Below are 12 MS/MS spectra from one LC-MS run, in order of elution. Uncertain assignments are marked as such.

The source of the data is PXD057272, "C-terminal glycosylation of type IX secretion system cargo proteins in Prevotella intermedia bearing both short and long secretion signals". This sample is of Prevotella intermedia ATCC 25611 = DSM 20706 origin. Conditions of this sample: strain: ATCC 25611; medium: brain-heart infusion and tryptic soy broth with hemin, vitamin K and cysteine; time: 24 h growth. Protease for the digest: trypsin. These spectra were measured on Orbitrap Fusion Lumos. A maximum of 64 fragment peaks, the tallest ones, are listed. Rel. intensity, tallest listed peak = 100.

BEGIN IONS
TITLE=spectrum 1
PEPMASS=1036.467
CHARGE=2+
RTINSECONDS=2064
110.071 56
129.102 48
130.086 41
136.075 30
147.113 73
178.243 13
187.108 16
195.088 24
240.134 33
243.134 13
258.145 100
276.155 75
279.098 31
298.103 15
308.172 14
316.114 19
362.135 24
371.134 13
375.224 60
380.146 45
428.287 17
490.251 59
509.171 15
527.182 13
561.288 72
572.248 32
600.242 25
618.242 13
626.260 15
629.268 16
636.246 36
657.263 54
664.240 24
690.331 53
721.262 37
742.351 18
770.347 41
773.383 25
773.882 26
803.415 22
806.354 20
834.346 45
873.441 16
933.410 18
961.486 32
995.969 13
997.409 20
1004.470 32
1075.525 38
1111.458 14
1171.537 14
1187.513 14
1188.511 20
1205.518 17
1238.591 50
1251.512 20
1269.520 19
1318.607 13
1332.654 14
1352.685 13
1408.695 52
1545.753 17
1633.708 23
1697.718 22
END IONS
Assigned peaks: no ion series assigned
First choice: none found

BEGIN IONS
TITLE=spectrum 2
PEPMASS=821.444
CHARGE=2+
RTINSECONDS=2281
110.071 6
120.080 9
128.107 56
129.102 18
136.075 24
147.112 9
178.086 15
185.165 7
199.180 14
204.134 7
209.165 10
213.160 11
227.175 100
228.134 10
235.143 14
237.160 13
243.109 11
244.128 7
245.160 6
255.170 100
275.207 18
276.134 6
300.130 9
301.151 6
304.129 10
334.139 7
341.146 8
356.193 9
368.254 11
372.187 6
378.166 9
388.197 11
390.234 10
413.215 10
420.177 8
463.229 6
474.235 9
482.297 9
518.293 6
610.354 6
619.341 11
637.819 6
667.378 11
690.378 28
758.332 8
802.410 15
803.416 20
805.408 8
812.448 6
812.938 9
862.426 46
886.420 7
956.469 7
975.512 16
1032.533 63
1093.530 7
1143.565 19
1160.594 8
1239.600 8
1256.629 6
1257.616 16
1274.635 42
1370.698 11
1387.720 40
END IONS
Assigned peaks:
128.107,a1
129.102,y1-18
147.112,y1
185.165,VI-28 internal
213.160,VI internal
227.175,a2
228.134,IN internal
237.160,b2-18
243.109,NQ internal
244.128,DK internal
255.170,b2
275.207,y2
300.130,NQG internal
301.151,ATQ internal
356.193,INQ internal
368.254,b3
372.187,QDK internal
390.234,y3
413.215,INQG internal
482.297,b4
518.293,y4
610.354,b5
619.341,y5
637.819,y12^2+
667.378,b6
690.378,y6
805.408,y7
812.448,precursor-18^2+
812.938,precursor-17^2+
862.426,y8
975.512,y9
1032.533,y10
1143.565,y11-17
1160.594,y11
1256.629,y12-18
1257.616,y12-17
1274.635,y12
1370.698,y13-17
1387.720,y13
First choice: [+42.0106]-IVINQGLGDATQDKK 0.80; something unlisted 0.20

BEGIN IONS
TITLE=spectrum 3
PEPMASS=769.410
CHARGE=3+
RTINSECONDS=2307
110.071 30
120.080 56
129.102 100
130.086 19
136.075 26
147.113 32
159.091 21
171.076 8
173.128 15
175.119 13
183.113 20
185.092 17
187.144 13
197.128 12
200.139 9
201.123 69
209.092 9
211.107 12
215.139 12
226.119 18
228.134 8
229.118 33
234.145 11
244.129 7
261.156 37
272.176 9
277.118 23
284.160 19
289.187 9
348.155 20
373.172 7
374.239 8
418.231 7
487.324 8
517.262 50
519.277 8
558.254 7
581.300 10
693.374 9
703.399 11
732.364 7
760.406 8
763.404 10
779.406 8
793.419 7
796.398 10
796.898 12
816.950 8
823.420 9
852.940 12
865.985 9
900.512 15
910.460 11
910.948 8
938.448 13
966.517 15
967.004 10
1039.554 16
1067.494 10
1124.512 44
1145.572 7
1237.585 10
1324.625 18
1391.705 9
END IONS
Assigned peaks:
110.071,imm. H
120.080,imm. F
129.102,y1-18
130.086,y1-17
147.113,y1
201.123,a2
211.107,b2-18
229.118,b2
244.129,y2-17
261.156,y2
348.155,FEA internal
374.239,y3
487.324,y4
558.254,b5-18
693.374,y17^3+
703.399,y6
763.404,precursor-18^3+
793.419,b13-18^2+
852.940,b14^2+
865.985,y14^2+
910.460,b15^2+
967.004,b16^2+
1039.554,y17^2+
First choice: EVFEAVLKHEQH[+57.0215]VTDLINK 0.15; EVFEAVLKH[+57.0215]EQHVTDLINK 0.10; EVFEAVLK[+57.0215]HEQHVTDLINK 0.10; something unlisted 0.65
Same sequence; the site is what is uncertain.

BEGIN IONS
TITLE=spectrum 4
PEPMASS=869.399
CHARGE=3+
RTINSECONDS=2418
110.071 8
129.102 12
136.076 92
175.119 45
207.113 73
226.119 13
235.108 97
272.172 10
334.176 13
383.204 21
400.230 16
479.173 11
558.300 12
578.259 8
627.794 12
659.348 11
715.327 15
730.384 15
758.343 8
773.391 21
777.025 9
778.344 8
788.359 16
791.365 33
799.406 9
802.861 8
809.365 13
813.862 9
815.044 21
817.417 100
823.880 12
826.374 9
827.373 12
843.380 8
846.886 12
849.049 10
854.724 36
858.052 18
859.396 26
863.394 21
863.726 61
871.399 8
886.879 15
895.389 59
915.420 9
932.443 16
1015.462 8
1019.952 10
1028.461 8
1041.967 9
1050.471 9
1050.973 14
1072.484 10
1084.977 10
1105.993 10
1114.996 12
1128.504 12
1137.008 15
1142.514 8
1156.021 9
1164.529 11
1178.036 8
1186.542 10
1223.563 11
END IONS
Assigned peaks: no ion series assigned
First choice: no peptide assigned

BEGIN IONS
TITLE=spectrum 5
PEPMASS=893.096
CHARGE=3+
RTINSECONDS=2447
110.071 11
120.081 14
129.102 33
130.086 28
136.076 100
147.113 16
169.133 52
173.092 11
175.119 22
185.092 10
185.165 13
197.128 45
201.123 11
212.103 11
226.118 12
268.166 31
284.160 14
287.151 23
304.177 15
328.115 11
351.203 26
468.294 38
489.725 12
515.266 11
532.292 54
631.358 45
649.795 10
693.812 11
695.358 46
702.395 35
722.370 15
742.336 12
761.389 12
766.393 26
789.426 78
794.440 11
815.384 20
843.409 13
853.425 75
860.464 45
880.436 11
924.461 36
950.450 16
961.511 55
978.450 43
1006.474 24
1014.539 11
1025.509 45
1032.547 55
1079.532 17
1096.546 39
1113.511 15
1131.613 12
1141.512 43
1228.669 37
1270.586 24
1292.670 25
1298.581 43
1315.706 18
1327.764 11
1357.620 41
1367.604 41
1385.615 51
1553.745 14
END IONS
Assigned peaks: no ion series assigned
First choice: unidentified

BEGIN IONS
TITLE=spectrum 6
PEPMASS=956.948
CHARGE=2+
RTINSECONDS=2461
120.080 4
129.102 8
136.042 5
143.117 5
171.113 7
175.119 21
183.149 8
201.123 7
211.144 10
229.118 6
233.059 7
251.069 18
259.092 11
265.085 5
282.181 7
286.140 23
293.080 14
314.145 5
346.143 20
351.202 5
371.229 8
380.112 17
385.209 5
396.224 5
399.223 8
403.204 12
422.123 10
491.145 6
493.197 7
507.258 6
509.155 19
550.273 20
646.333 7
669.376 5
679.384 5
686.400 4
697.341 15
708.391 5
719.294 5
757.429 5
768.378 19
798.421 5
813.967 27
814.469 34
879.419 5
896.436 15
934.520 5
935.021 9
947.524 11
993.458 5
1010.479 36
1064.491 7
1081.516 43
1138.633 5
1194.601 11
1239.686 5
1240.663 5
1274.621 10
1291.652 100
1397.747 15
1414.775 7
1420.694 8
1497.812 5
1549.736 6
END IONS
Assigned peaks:
120.080,imm. F
175.119,y1
183.149,PL-28 internal
201.123,b2
211.144,PL internal
233.059,SM[+31.9898]-18 internal
251.069,SM[+31.9898] internal
259.092,EE internal
265.085,M[+31.9898]E-28 internal
282.181,PLA internal
293.080,M[+31.9898]E internal
314.145,ANQ internal
346.143,b3-18
380.112,SM[+31.9898]E internal
396.224,PLAN internal
403.204,y3
422.123,M[+31.9898]EE internal
493.197,b4
509.155,SM[+31.9898]EE internal
550.273,y4
646.333,y11^2+
697.341,y5
719.294,b6
768.378,y6
896.436,y7
993.458,y8-17
1010.479,y8
1064.491,y9-17
1081.516,y9
1194.601,y10
1274.621,y11-17
1291.652,y11
1420.694,y12
1549.736,y13
First choice: ISM[+31.9898]EEPLANQAFFNNR 0.90
Calculated monoisotopic mass: 1911.8785 Da
Backbone bonds with an ion: 13 of 15
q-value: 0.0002

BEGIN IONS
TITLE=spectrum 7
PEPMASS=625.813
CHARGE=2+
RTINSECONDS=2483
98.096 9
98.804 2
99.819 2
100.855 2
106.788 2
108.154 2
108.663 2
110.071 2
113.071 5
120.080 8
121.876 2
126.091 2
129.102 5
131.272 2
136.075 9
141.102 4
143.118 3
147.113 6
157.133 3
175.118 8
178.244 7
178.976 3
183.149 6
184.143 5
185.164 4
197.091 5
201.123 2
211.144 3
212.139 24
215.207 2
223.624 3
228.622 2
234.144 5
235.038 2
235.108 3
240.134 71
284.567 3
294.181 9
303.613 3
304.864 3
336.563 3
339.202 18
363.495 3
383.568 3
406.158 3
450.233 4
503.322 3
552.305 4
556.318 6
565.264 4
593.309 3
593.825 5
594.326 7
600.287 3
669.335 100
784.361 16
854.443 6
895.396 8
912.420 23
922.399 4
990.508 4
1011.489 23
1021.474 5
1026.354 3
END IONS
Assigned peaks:
98.096,a1
120.080,imm. F
126.091,b1
136.075,imm. Y
175.118,y1
212.139,a2
235.108,SF internal
240.134,b2
339.202,b3
450.233,b4-17
565.264,b5-17
669.335,y5
784.361,y6
895.396,y7-17
912.420,y7
1011.489,y8
First choice: [+26.0157]-VNVQDPYSFR 0.80; something unlisted 0.20

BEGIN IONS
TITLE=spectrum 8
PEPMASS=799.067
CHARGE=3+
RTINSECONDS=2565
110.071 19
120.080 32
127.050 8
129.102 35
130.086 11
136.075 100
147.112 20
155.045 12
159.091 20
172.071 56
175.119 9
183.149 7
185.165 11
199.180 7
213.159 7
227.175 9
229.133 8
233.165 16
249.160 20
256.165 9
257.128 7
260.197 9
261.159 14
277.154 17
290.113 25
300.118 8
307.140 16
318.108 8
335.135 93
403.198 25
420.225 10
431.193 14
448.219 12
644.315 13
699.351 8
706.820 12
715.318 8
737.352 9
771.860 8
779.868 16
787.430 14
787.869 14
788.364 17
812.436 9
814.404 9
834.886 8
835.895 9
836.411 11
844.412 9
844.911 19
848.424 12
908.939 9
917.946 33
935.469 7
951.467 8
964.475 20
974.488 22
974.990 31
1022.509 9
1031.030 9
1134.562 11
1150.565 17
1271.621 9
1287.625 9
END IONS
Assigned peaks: no ion series assigned
First choice: unidentified

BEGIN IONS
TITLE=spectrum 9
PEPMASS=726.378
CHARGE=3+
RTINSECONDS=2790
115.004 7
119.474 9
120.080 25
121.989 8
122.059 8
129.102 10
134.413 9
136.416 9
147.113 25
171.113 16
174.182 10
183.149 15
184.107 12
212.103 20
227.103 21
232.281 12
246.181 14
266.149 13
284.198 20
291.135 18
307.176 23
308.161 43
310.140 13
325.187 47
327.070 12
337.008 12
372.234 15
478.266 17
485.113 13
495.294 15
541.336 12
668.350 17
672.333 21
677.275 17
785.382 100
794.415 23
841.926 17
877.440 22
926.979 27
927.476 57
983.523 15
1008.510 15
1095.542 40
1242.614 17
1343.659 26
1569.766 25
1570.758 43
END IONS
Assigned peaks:
120.080,imm. F
129.102,y1-18
147.113,y1
171.113,VA internal
184.107,a2
212.103,b2
227.103,PE internal
246.181,y2
284.198,IVA internal
307.176,b3-18
308.161,b3-17
325.187,b3
478.266,b5-17
495.294,b5
672.333,y11^2+
677.275,PETFSD internal
785.382,y13^2+
794.415,y6
841.926,y14^2+
877.440,y15^2+
926.979,y16^2+
927.476,y16^2+ iso1
983.523,y17^2+
1008.510,y8
1095.542,y9
1242.614,y10
1343.659,y11
1569.766,y13
1570.758,y13 iso1
First choice: NPIVALPETFSDVSDRW[+3.9949]VK 0.85; something unlisted 0.15
Calculated monoisotopic mass: 2176.1164 Da
Backbone bonds with an ion: 12 of 18
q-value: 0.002

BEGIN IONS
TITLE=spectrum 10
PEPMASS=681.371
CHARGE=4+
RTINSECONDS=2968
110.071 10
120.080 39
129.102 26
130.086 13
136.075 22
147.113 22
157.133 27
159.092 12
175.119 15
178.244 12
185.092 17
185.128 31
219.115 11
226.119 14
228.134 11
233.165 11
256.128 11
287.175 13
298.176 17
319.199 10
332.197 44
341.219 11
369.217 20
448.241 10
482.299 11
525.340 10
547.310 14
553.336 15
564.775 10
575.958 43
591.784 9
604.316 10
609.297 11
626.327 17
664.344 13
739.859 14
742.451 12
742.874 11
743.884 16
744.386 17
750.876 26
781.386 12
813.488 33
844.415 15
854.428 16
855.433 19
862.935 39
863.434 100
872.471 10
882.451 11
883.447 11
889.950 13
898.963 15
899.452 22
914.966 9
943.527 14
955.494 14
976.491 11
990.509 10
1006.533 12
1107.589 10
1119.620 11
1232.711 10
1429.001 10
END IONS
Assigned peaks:
110.071,imm. H
120.080,imm. F
129.102,y1-18
130.086,y1-17
147.113,y1
157.133,a2
185.092,PS internal
185.128,b2
219.115,AF internal
226.119,PQ internal
298.176,LPS internal
319.199,y3
332.197,b3
369.217,PSLA internal
448.241,y4
482.299,PSLAL internal
547.310,y5
553.336,PSLALA internal
564.775,y10^2+
575.958,y16^3+
742.451,b7
750.876,y14^2+
813.488,b8
844.415,y8
854.428,y16-18^2+
863.434,y16^2+
889.950,y17-18^2+
955.494,y18^2+
First choice: LAFLPSLALAPQGTITHFGSH[+15.9949]VEATK 0.70; something unlisted 0.30

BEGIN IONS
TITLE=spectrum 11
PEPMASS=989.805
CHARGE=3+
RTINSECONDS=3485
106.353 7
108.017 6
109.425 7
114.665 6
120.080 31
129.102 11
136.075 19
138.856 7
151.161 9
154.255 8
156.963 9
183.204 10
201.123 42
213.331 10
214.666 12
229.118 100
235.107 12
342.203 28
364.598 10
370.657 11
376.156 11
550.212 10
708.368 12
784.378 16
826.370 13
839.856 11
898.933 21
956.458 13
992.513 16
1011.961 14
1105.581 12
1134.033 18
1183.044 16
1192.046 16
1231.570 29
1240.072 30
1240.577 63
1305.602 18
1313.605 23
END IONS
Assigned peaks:
120.080,imm. F
129.102,y1-18
201.123,a2
229.118,b2
342.203,b3
708.368,y6
898.933,y16^2+
992.513,y9
1011.961,y18-17^2+
1134.033,y20^2+
1183.044,y21-17^2+
1231.570,y22-17^2+
1240.072,y22^2+
1240.577,y22^2+ iso1
1313.605,y23^2+
First choice: EVIFPDNLENPDEVVNIGVQAFQQSK and a calcium ion in place of two protons (+37.947 Da), position not fixed by the fragments 0.40; something unlisted 0.60

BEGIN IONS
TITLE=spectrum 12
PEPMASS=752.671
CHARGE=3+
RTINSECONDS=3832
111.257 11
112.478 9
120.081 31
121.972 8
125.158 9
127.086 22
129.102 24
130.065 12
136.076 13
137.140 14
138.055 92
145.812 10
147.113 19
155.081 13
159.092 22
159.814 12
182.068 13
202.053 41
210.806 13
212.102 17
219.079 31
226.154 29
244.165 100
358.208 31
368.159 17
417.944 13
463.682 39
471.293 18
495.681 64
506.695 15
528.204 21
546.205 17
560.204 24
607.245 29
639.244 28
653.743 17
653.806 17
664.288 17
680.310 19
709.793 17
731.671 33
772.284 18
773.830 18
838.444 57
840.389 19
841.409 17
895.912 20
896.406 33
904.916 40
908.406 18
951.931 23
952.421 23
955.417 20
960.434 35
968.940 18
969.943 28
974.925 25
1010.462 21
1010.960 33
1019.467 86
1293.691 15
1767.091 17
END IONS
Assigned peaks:
120.081,imm. F
129.102,y1-18
136.076,imm. Y
147.113,y1
155.081,b2-64
159.092,imm. W
212.102,NP internal
219.079,b2
226.154,y2-18
244.165,y2
358.208,y3
368.159,GYF internal
471.293,y4
560.204,b5-17
838.444,y7
840.389,y13^2+
895.912,y14-18^2+
896.406,y14-17^2+
904.916,y14^2+
960.434,y15-17^2+
968.940,y15^2+
1010.462,y16-18^2+
1010.960,y16-17^2+
1019.467,y16^2+
First choice: AM[+15.9949]TQEFIDEWLGYFINPK and a calcium ion in place of two protons (+37.947 Da), position not fixed by the fragments 0.90